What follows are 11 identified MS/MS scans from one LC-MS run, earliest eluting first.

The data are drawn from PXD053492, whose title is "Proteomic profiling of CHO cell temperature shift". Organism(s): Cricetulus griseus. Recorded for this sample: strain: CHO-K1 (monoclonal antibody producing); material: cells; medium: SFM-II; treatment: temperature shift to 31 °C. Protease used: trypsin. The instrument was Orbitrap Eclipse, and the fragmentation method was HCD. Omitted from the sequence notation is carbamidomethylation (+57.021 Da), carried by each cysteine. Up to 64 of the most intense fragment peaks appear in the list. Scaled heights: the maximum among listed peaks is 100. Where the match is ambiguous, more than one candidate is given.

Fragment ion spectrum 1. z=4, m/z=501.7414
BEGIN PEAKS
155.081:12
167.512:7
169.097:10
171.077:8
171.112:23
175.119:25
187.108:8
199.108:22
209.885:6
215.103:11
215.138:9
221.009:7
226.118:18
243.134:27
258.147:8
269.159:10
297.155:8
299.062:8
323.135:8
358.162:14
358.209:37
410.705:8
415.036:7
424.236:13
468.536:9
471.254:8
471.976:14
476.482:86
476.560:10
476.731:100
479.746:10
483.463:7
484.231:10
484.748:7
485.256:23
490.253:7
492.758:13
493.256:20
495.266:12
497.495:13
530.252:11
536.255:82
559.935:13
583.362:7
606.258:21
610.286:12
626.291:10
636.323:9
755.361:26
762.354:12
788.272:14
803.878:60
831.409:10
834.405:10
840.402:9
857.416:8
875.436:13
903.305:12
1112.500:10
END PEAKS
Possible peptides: {"TPGAAPGTNREDQVDHPGGK": "90%"}
PTMs: none; Precursor error: -4.6 ppm; Matched intensity: 56%; Bond coverage: 9 of 19; Order not fixed by the main ion series: G3-A4, G7-E11, D12-V14, P17-K20
Peak labels:
y4 358.209
y6 610.286
y9++ 476.731
y15++ 803.878
y15+++ 536.255
y16+++ 559.935
y19++++ 476.482
b2 199.108
b6 495.266
b15++ 755.361
y2-NH3 187.108
y8-NH3++ 410.705
a2 171.112
parent-NH3++++ 497.495
internal-PG 155.081
internal-AP 169.097
internal-VD 215.103
internal-PGA 226.118
internal-PGAA 297.155

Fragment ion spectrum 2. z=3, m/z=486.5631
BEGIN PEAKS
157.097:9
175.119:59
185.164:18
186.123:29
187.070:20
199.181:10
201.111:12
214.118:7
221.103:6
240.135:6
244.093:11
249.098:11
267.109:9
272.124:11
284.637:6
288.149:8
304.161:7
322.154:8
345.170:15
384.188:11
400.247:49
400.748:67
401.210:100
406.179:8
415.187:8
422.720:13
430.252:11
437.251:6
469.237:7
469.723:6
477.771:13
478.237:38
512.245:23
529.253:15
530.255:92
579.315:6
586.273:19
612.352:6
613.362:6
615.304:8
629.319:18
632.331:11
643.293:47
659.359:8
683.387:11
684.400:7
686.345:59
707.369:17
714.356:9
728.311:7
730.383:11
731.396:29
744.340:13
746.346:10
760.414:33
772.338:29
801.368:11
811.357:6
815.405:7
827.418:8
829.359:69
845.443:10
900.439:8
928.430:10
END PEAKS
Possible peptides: {"[-17.0265]-QGLDTTTEVEPER": "90%"}
PTMs: cyclisation to pyroglutamate on the N-terminus; Precursor error: -0.5 ppm; Matched intensity: 33%; Bond coverage: 5 of 12; Order not fixed by the main ion series: Q1-E8
Peak labels:
y1 175.119
y2 304.161
y3 401.210
y3++ 201.111
y4 530.255
y5 629.319
b8 829.359
b9 928.430
y3-NH3 384.188
y4-H2O 512.245
b8-H2O 811.357

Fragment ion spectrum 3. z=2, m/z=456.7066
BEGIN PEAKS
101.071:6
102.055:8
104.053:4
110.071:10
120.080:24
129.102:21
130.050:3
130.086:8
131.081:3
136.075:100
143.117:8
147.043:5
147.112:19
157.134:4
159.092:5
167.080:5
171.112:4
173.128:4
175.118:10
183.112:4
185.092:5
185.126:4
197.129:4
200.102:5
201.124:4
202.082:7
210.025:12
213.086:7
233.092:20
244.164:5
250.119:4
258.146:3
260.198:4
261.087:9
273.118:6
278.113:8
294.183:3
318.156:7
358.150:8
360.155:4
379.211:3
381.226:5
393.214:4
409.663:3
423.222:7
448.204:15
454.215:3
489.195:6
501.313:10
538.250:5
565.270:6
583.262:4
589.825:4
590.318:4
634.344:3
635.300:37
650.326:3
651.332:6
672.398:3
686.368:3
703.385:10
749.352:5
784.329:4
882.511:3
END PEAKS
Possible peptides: {"YNPDFEK": "99%"}
PTMs: none; Precursor error: -4.2 ppm; Matched intensity: 53%; Bond coverage: 5 of 6; Order not fixed by the main ion series: F5-E6
Peak labels:
y1 147.112
y3 423.222
y4 538.250
y5 635.300
y5++ 318.156
y6 749.352
b2 278.113
y1-H2O 129.102
y1-NH3 130.086
y2-H2O 258.146
b2-NH3 261.087
a2 250.119
internal-PD-CO 185.092
internal-PD 213.086
internal-PDF 360.155
internal-PDFE 489.195
imm(E) 102.055
imm(F) 120.080
imm(Y) 136.075

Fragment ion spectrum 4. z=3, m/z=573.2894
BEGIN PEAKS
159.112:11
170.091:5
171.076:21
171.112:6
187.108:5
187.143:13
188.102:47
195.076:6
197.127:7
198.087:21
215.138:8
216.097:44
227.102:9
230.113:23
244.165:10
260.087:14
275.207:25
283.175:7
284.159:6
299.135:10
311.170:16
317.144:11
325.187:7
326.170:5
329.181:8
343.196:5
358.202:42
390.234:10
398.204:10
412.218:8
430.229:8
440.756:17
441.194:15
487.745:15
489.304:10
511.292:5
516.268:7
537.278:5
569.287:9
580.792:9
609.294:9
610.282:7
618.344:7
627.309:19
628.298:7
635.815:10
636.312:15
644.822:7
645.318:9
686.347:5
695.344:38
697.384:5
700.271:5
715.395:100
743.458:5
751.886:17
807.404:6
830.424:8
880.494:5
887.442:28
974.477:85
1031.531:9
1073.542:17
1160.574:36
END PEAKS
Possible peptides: {"NTITQSVSGDPEVDKK": "99%"}
PTMs: none; Precursor error: -3.9 ppm; Matched intensity: 84%; Bond coverage: 13 of 15; Order not fixed by the main ion series: N1-T2
Peak labels:
y2 275.207
y3 390.234
y4 489.304
y5 618.344
y6 715.395
y6++ 358.202
y7 830.424
y8 887.442
y9 974.477
y9++ 487.745
y10 1073.542
y10++ 537.278
y11 1160.574
y11++ 580.792
y12++ 644.822
y13++ 695.344
y14++ 751.886
b2 216.097
b3 329.181
b4 430.229
b6 645.318
y3-NH3++ 187.108
y6-H2O 697.384
y12-H2O++ 635.815
y12-NH3++ 636.312
b2-H2O 198.087
b3-H2O 311.170
b4-H2O 412.218
b6-H2O 627.309
b6-NH3 628.298
a2 188.102
internal-TI-CO 187.143
internal-TI-H2O 197.127
internal-TI 215.138
internal-PE 227.102
internal-TQ 230.113
internal-SGD 260.087
internal-TQS-H2O 299.135
internal-TQS 317.144
internal-ITQ-H2O 325.187
internal-PEV 326.170
internal-ITQ 343.196
internal-DPEV 441.194
internal-PEVDK 569.287

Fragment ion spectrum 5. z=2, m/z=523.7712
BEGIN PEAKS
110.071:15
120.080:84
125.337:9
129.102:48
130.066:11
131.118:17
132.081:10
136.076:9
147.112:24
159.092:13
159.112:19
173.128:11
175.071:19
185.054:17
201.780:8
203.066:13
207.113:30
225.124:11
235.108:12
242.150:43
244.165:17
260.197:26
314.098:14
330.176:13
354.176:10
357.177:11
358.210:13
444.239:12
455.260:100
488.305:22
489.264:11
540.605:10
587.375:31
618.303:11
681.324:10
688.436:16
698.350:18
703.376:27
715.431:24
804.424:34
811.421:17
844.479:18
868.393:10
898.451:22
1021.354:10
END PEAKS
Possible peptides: {"DSEQVVELK": "99%"}
PTMs: none; Precursor error: -1.2 ppm; Matched intensity: 29%; Bond coverage: 6 of 8; Order not fixed by the main ion series: D1-S2, V6-E7
Peak labels:
y1 147.112
y2 260.197
y4 488.305
y5 587.375
y6 715.431
y7 844.479
b2 203.066
y1-H2O 129.102
b2-H2O 185.054
b3-H2O 314.098
a2 175.071
internal-EQV 357.177

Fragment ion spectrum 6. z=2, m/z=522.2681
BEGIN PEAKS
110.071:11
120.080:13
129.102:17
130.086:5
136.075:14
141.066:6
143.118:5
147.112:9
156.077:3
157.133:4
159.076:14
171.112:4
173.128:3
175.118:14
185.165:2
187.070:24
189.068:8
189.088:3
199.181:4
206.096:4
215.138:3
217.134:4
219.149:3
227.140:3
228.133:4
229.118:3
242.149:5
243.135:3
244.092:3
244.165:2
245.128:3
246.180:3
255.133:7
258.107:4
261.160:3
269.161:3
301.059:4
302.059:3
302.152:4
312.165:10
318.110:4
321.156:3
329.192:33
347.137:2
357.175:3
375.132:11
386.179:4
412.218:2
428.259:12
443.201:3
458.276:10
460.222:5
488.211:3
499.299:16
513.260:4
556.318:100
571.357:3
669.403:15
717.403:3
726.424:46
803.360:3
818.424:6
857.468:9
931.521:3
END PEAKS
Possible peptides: {"GEMGLGAVPGR": "99%"}
PTMs: none; Precursor error: -1.3 ppm; Matched intensity: 64%; Bond coverage: 8 of 10; Order not fixed by the main ion series: G1-E2, P9-G10
Peak labels:
y1 175.118
y3 329.192
y4 428.259
y5 499.299
y6 556.318
y7 669.403
y8 726.424
y9 857.468
b2 187.070
b3 318.110
b4 375.132
b5 488.211
y3-NH3 312.165
a2 159.076
a4 347.137
a5 460.222
parent-H2O++ 513.260
internal-GL-CO 143.118
internal-GL 171.112
internal-MG 189.068
internal-GLG 228.133
internal-LGA 242.149
internal-MGL 302.152

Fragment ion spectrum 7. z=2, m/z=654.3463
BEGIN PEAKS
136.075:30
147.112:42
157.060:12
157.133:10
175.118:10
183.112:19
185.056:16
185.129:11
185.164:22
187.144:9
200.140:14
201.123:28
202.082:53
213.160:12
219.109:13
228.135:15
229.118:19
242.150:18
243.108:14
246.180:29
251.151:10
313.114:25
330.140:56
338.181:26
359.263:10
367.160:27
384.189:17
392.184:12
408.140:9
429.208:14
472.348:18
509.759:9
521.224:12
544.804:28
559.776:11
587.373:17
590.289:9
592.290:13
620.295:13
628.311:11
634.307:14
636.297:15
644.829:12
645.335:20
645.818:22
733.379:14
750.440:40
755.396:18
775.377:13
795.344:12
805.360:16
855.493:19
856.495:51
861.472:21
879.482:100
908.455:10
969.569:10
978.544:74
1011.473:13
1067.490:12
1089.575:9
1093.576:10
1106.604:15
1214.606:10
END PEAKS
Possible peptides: {"SNQVEYDLIVK": "99%"}
PTMs: none; Precursor error: +0.9 ppm; Matched intensity: 60%; Bond coverage: 9 of 10; Order not fixed by the main ion series: S1-N2
Peak labels:
y1 147.112
y2 246.180
y3 359.263
y4 472.348
y5 587.373
y6 750.440
y7 879.482
y8 978.544
y9 1106.604
b2 202.082
b3 330.140
b4 429.208
y7-H2O 861.472
y9-NH3 1089.575
y9-H2O++ 544.804
b2-NH3 185.056
b3-NH3 313.114
parent-H2O++ 645.335
internal-IV-CO 185.164
internal-QV-CO 200.140
internal-VE-CO 201.123
internal-IV 213.160
internal-QV 228.135
internal-VE 229.118
internal-NQ 243.108
internal-VEY 392.184
internal-EYD 408.140
internal-EYDL 521.224
imm(Y) 136.075

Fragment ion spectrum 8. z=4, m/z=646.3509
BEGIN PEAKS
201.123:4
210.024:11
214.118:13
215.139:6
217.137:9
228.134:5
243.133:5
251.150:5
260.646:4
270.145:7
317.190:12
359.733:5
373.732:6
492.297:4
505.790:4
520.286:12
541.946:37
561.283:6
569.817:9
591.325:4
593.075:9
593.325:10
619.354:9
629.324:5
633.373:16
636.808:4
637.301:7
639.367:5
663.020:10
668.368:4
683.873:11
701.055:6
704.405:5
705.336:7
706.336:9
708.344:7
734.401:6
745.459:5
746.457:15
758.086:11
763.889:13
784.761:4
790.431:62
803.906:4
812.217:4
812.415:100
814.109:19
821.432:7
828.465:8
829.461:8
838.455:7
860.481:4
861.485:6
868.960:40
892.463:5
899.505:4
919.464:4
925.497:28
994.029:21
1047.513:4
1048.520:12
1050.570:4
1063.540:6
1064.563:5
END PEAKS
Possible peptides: {"AAAPATLHLLPCEVQVSRPAPVER": "99%"}
PTMs: only the fixed ones; Precursor error: -2.1 ppm; Matched intensity: 69%; Bond coverage: 15 of 23; Order not fixed by the main ion series: V16-R18, P19-R24
Peak labels:
y6 668.368
y9++ 505.790
y10++ 569.817
y11++ 619.354
y12++ 683.873
y13++ 763.889
y14++ 812.415
y14+++ 541.946
y15++ 868.960
y16++ 925.497
y17++ 994.029
y17+++ 663.020
y18++ 1050.570
y19+++ 734.401
y20+++ 758.086
y21+++ 790.431
y21++++ 593.075
y22+++ 814.109
b3 214.118
y14-NH3++ 803.906
b9-H2O 828.465
internal-TL 215.139
internal-VQ 228.134
internal-LH 251.150
internal-PAT 270.145
internal-PATLH 520.286
internal-PATLHL 633.373
y21++++ iso1 593.325
b9-H2O iso1 829.461

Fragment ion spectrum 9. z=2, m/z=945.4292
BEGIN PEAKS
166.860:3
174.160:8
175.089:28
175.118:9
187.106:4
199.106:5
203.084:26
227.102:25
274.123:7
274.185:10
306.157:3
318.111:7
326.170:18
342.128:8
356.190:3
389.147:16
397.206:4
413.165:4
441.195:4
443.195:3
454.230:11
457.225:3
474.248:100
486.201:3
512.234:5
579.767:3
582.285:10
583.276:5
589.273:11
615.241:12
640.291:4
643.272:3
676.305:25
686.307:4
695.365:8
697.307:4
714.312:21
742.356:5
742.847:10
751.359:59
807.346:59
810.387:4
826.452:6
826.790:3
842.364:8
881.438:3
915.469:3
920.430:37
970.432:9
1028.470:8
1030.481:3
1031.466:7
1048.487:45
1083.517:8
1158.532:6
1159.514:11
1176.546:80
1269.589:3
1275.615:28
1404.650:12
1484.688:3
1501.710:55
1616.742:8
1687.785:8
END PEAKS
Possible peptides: {"AMADPEVQQIMSDPAMR": "99%"}
PTMs: none; Precursor error: -2.3 ppm; Matched intensity: 90%; Bond coverage: 14 of 16; Order not fixed by the main ion series: A1-M2, P14-A15
Peak labels:
y1 175.118
y2 306.157
y4 474.248
y5 589.273
y6 676.305
y7 807.346
y8 920.430
y9 1048.487
y10 1176.546
y11 1275.615
y12 1404.650
y13 1501.710
y13++ 751.359
y14 1616.742
y15 1687.785
b2 203.084
b3 274.123
b4 389.147
b5 486.201
b6 615.241
b7 714.312
b8 842.364
b9 970.432
b10 1083.517
y4-NH3 457.225
y9-H2O 1030.481
y9-NH3 1031.466
y10-H2O 1158.532
y10-NH3 1159.514
y10-H2O++ 579.767
y13-NH3 1484.688
y13-H2O++ 742.356
y13-NH3++ 742.847
a2 175.089
internal-PE-CO 199.106
internal-PE 227.102
internal-MAD 318.111
internal-PEV 326.170
internal-DPE 342.128
internal-VQQ 356.190
internal-ADPE 413.165
internal-DPEV 441.195
internal-PEVQ 454.230
internal-PEVQQ 582.285
internal-PEVQQI 695.365

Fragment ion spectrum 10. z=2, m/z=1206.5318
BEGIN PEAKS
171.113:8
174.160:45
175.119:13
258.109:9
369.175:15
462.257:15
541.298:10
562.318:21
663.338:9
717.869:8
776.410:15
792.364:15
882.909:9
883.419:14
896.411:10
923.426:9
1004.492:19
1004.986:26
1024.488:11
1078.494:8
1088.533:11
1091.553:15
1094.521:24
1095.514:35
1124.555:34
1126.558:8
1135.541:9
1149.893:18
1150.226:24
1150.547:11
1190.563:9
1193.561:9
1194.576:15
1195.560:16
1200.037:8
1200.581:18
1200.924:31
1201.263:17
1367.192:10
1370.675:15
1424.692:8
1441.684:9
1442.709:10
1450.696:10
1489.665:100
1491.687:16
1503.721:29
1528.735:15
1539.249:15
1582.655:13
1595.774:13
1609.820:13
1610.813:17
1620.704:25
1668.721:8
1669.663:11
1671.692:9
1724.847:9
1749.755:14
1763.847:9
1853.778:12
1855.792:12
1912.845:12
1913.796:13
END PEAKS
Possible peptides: {"LDLSAYEMPSEDENQEVSVEK": "90%"}
PTMs: none; Precursor error: -8.1 ppm; Matched intensity: 19%; Bond coverage: 5 of 20; Order not fixed by the main ion series: L1-A5, P9-V17, S18-K21
Peak labels:
y4 462.257
y13 1489.665
y14 1620.704
y15 1749.755
y16 1912.845
b6 663.338
b7 792.364
b8 923.426

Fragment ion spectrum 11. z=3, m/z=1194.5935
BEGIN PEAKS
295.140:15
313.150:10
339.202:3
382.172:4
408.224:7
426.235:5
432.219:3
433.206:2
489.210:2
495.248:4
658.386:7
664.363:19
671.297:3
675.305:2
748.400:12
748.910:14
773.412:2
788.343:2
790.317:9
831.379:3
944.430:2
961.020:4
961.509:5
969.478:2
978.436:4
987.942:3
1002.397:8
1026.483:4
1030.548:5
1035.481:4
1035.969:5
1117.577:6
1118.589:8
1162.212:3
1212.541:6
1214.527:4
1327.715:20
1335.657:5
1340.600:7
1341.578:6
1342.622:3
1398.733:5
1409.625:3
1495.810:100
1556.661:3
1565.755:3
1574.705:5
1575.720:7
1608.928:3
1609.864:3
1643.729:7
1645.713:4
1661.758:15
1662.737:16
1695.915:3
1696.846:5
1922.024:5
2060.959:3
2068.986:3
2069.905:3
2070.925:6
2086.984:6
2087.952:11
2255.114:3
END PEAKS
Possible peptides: {"MTEQHYPDPIQSFSPQSIPAPLSGSIDILAEGR": "90%"}
PTMs: none; Precursor error: +2.2 ppm; Matched intensity: 66%; Bond coverage: 15 of 32; Order not fixed by the main ion series: M1-Y6, P7-D8, P9-I10, S12-F13, P15-Q16, S17-I18, P21-L22, G24-I26, A30-R33
Peak labels:
y4 432.219
y6 658.386
y7 773.412
y10 1030.548
y11 1117.577
y13 1327.715
y13++ 664.363
y14 1398.733
y15 1495.810
y15++ 748.400
y17 1695.915
y19++ 961.020
b6 790.317
b8 1002.397
b10 1212.541
b11 1340.600
b13 1574.705
b14++ 831.379
b18 2086.984
b12-H2O 1409.625
b13-H2O 1556.661
b14-H2O 1643.729
b17-H2O++ 978.436
b18-NH3 2069.905
b18-NH3++ 1035.481
internal-SPQ-H2O 295.140
internal-SPQ 313.150
internal-PIQ 339.202
internal-PIQS 426.235
y11 iso1 1118.589
b13 iso1 1575.720
b18-NH3 iso1 2070.925